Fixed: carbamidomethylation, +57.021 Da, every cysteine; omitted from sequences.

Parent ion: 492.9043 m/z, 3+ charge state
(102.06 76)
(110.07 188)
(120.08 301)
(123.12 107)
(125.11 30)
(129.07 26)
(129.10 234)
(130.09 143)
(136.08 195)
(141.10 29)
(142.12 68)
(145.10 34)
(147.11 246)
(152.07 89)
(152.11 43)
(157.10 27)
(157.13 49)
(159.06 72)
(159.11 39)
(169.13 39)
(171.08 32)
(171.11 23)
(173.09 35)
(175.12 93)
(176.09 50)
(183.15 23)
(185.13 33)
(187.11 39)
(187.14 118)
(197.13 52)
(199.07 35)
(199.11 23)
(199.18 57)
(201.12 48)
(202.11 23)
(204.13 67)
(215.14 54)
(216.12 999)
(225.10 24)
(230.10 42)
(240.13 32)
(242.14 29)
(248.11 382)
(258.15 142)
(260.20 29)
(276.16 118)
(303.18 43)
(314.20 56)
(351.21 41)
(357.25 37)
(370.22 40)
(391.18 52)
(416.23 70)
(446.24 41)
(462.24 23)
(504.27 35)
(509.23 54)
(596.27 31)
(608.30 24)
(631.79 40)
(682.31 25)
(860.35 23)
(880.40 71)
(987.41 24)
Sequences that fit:
1) LTASSHGGFDIDEK [0.99]
PTMs: none
Monoisotopic mass: 1475.6892 Da
Precursor error: +1.2 ppm
Share of listed intensity explained: 37%
Bonds covered: 9 of 13
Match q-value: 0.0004
From protein: Golgi SNAP receptor complex member 1 (gos-28, Q95ZW1)
Measured neutral mass: 1475.691 Da
Peak labels:
102.06  E immonium
110.07  H immonium
120.08  F immonium
129.10  y1-H2O
130.09  y1-NH3
147.11  y1
187.14  a2
197.13  b2-H2O
215.14  b2
258.15  y2-H2O
276.16  y2
391.18  y3
504.27  y4
509.23  y9^2
596.27  y11^2
631.79  y12^2
682.31  y13^2
880.40  y8

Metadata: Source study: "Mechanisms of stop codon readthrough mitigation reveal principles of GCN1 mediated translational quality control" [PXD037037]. Species listed for the study: Caenorhabditis elegans and Homo sapiens. Digestion enzyme: trypsin. For these measurements the instrument was Q Exactive HF and fragmentation was done by HCD.